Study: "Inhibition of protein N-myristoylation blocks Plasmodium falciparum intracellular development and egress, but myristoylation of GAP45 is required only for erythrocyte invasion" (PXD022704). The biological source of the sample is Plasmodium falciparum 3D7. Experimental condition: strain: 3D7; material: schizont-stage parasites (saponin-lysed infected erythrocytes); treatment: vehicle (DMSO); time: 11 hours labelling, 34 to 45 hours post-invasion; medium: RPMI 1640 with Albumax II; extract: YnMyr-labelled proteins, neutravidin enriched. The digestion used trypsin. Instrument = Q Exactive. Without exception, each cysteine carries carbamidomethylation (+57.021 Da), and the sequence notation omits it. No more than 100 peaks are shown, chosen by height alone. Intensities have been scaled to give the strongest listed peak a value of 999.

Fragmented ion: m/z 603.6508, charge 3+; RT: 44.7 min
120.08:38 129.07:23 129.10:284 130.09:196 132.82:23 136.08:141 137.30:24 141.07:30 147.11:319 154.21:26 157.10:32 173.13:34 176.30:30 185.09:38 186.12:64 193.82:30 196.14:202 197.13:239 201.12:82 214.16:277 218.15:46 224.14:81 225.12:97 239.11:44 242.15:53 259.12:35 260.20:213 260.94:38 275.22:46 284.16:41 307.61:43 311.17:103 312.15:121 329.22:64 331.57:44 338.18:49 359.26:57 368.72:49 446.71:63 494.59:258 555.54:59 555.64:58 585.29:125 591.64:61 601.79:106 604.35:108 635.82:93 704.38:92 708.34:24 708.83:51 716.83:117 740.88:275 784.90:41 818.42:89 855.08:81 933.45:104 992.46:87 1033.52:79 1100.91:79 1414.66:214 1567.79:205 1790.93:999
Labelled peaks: 147.11: y1; 129.10: y1-H2O; 214.16: a2; 740.88: y13^2+; 260.20: y2; 1567.79: y14; 130.09: y1-NH3; 585.29: y10^2+; 312.15: b3-NH3; 716.83: b13-H2O^2+; 601.79: b11-H2O^2+; 933.45: y8; 311.17: b3-H2O; 225.12: b2-NH3; 635.82: y11^2+; 704.38: y6; 818.42: y7; 201.12: internal-LS; 224.14: b2-H2O; 359.26: y3; 242.15: b2; 239.11: internal-TH; 185.09: internal-SP; 173.13: internal-LS-CO; 157.10: internal-SP-CO
Sequence: QLSPLTHVDNDETVIK - confident
Mods: none; Molecular formula: C78H129N21O28; Monoisotopic mass: 1807.9316 Da; Precursor mass error: -0.6 ppm; Bond coverage: 10 of 15; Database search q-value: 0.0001; Source protein: Peroxisome assembly protein 22, putative (PF3D7_1147900, Q8IHP2)